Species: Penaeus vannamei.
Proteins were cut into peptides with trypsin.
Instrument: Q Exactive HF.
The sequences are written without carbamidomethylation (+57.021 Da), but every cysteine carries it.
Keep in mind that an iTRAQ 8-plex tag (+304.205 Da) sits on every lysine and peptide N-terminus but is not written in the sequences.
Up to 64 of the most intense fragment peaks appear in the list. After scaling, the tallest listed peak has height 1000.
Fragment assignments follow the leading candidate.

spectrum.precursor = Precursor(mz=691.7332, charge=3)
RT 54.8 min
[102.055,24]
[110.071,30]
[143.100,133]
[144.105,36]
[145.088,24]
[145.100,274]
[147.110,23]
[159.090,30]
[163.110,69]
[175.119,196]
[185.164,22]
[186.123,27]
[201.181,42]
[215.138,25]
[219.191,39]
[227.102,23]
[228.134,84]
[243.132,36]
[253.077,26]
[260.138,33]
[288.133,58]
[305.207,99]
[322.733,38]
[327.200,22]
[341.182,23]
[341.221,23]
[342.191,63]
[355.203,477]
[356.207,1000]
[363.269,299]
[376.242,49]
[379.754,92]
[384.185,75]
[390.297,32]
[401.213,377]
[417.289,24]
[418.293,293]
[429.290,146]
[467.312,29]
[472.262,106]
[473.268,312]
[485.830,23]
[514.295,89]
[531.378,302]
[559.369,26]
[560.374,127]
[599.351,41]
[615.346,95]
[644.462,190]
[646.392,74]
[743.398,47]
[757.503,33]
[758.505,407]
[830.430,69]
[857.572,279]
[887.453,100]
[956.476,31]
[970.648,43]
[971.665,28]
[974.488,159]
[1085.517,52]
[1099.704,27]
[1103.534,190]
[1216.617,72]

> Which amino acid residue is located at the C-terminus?
That is arginine (R).

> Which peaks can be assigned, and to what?
y1 at 175.119 | y3 at 401.213 | y4 at 514.295 | y5 at 615.346 | y6 at 743.398 | y7 at 830.430 | y8 at 887.453 | y9 at 974.488 | y10 at 1103.534 | y11 at 1216.617 | b1 at 418.293 | b2 at 531.378 | b3 at 644.462 | b4 at 758.505 | b5 at 857.572 | b6 at 970.648 | b7 at 1099.704 | y3-NH3 at 384.185 | y9-H2O at 956.476 | y10-H2O at 1085.517 | a1 at 390.297 | int. TL at 215.138 | int. PE at 227.102 | int. IN at 228.134 | int. IE at 243.132 | int. INV at 327.200 | imm(E) at 102.055

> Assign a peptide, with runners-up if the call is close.
IIINVIESGSQTLPER
Certainty: 99%

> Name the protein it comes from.
Putative basement membrane-specific heparan sulfate proteoglycan core protein isoform X11 (C7M84_005268, A0A3R7SUV3), residues 796 to 811.

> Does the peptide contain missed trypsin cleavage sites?
None.

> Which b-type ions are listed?
b1, b2, b3, b4, b5, b6 and b7.

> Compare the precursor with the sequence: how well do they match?
Theoretical m/z = 691.7334, thus error = -0.3 ppm.